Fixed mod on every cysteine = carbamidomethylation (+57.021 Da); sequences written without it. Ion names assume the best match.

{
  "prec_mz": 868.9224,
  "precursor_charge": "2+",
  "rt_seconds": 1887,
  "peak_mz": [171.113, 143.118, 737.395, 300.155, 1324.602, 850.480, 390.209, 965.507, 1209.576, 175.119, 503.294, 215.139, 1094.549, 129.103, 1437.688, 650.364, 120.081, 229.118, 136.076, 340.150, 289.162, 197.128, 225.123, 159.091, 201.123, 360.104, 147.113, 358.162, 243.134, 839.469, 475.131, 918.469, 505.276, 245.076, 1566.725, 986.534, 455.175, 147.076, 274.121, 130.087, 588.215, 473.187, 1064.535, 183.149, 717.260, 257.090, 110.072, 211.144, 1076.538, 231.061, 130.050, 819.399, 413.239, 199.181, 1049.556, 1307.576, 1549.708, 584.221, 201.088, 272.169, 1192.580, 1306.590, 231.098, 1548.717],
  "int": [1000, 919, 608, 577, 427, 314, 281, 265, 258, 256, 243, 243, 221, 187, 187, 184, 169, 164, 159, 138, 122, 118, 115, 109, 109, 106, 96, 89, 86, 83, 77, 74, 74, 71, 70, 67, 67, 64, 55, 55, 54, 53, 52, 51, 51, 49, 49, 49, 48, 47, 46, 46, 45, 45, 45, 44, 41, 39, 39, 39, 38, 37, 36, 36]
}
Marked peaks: 120.08 Imm-F; 143.12 a2; 171.11 b2; 175.12 y1; 197.13 LT-H2O internal; 201.12 IS internal; 215.14 LT internal; 225.12 IE-H2O internal; 229.12 LD internal; 231.06 DD internal; 243.13 IE internal; 245.08 DE internal; 289.16 y2; 300.16 b3; 340.15 ELD-H2O internal; 358.16 ELD internal; 360.10 DDE internal; 390.21 y3; 413.24 b4; 473.19 ELDD internal; 475.13 DDED internal; 503.29 y4; 650.36 y5; 737.40 y6; 850.48 y7; 965.51 y8; 1076.54 y9-H2O; 1094.55 y9; 1209.58 y10; 1306.59 y11-H2O; 1307.58 y11-NH3; 1324.60 y11; 1437.69 y12; 1548.72 y13-H2O; 1549.71 y13-NH3; 1566.73 y13
Putative peptide: GIELDDEDISFLTNR (confident, 99%)
Modifications: none
Calculated monoisotopic mass: 1735.8265 Da
Precursor mass error: +2.2 ppm
Bond coverage: 13 of 14
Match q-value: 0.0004
Measured neutral mass: 1735.830 Da

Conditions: enzyme=trypsin. The data come from Q Exactive.